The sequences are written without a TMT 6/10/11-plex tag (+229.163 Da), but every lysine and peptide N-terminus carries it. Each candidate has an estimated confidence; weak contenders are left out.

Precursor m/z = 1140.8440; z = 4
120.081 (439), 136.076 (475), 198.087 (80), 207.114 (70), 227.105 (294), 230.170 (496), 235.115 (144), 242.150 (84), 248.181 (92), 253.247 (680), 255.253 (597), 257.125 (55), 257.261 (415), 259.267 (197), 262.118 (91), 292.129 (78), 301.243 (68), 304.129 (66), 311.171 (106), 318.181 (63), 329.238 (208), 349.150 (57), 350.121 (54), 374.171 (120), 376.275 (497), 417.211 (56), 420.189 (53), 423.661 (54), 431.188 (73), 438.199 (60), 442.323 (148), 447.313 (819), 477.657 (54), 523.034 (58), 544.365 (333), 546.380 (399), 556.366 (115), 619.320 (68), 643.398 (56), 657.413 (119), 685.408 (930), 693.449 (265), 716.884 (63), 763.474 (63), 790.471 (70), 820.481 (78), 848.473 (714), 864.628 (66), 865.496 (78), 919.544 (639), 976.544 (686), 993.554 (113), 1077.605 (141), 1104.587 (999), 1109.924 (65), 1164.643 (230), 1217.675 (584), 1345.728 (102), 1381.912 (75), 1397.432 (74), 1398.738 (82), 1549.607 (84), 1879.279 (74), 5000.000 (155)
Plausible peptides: {"VLNEYQQIQSFSAFNSIFNNTGLFGIYASTGPEFVAK": "90%"}
Formula: C206[13C]8H317N47[15N]2O61
Mass error: +1.1 ppm
Backbone bonds with an ion: 16 of 36
Source protein: Complex III subunit II (KIW84_045995, A0A9D4XLW6)
Location: 406-442
Species: Pisum sativum
Residues whose order the peaks leave open: S10-I26, Y27-A28, T30-G31, P32-E33
Peak annotations:
120.081 439 imm. F
136.076 475 imm. Y
198.087 80 ?
207.114 70 ?
227.105 294 ?
230.170 496 intact tag
235.115 144 ?
242.150 84 internal QI
248.181 92 ?
253.247 680 ?
255.253 597 ?
257.125 55 internal QQ
257.261 415 ?
259.267 197 ?
262.118 91 internal FN
292.129 78 internal YQ
301.243 68 a1
304.129 66 ?
311.171 106 ?
318.181 63 internal GLF
329.238 208 b1
349.150 57 internal FNS
350.121 54 ?
374.171 120 internal PEF
376.275 497 y1
417.211 56 ?
420.189 53 internal YQQ
423.661 54 ?
431.188 73 ?
438.199 60 ?
442.323 148 b2
447.313 819 y2
477.657 54 ?
523.034 58 ?
544.365 333 ?
546.380 399 y3
556.366 115 b3
619.320 68 ?
643.398 56 ?
657.413 119 a4
685.408 930 b4
693.449 265 y4
716.884 63 ?
763.474 63 ?
790.471 70 ?
820.481 78 a5
848.473 714 b5
864.628 66 ?
865.496 78 ?
919.544 639 y6
976.544 686 ?
993.554 113 ?
1077.605 141 y8
1104.587 999 b7
1109.924 65 ?
1164.643 230 y9
1217.675 584 b8
1345.728 102 b9
1381.912 75 ?
1397.432 74 ?
1398.738 82 y11
1549.607 84 ?
1879.279 74 ?
5000.000 155 ?

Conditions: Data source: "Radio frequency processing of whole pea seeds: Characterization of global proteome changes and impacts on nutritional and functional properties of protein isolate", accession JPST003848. The sample comes from Lathyrus oleraceus subsp. oleraceus. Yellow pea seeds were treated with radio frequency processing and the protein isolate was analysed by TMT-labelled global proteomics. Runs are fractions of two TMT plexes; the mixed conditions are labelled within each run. Sample details: material: seed protein isolate. Proteins were digested with trypsin. Source instrument: Q Exactive.